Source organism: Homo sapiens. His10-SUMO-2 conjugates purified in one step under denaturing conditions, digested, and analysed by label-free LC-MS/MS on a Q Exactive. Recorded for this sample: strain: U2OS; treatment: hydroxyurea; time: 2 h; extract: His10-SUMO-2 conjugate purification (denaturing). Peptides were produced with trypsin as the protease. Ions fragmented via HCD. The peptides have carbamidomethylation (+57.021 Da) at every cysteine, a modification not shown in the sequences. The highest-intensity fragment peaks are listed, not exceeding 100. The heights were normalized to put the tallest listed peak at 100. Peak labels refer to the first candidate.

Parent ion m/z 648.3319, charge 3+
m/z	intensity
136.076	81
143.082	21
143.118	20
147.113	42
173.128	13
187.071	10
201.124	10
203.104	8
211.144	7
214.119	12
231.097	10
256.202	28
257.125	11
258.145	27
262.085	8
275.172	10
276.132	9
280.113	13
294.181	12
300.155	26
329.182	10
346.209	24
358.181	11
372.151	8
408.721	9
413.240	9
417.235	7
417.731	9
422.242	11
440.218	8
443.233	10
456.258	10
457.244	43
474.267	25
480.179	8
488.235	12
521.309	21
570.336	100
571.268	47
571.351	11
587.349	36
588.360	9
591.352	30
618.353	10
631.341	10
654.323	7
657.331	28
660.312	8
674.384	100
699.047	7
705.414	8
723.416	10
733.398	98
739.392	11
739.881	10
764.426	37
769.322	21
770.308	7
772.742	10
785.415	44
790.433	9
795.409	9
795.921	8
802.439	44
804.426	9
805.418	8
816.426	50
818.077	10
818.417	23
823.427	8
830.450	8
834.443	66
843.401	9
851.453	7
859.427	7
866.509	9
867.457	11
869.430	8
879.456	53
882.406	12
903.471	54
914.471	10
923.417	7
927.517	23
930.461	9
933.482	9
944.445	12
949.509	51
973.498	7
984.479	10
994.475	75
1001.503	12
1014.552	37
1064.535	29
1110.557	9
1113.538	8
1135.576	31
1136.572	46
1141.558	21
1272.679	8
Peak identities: 147.113 (y1+); 275.172 (y2+); 346.209 (y3+); 474.267 (y4+); 587.349 (y5+); 294.181 (y5++); 674.384 (y6+); 802.439 (y7+); 949.509 (y8+); 358.181 (b3+); 457.244 (b4+); 570.336 (b5+); 733.398 (b6+); 834.443 (b7+); 417.731 (b7++); 994.475 (b8+); 1141.558 (b9+); 571.268 (b9++); 258.145 (y2-NH3+); 329.182 (y3-NH3+); 456.258 (y4-H2O+); 785.415 (y7-NH3+); 440.218 (b4-NH3+); 816.426 (b7-H2O+); 408.721 (b7-H2O++); 173.128 (SI-CO internal); 201.124 (SI internal); 262.085 (TC internal); 276.132 (FQ internal); 136.076 (imm Y)
Assignment: [Carbamyl]-TGRVLYTCFQSIQAQK
Confidence: confident, 99%
Next best: -
Formula: C84H135N25O26S
Bond coverage: 13 of 15
Observed mass: 1941.974 Da
Residues whose order the peaks leave open: T1-R3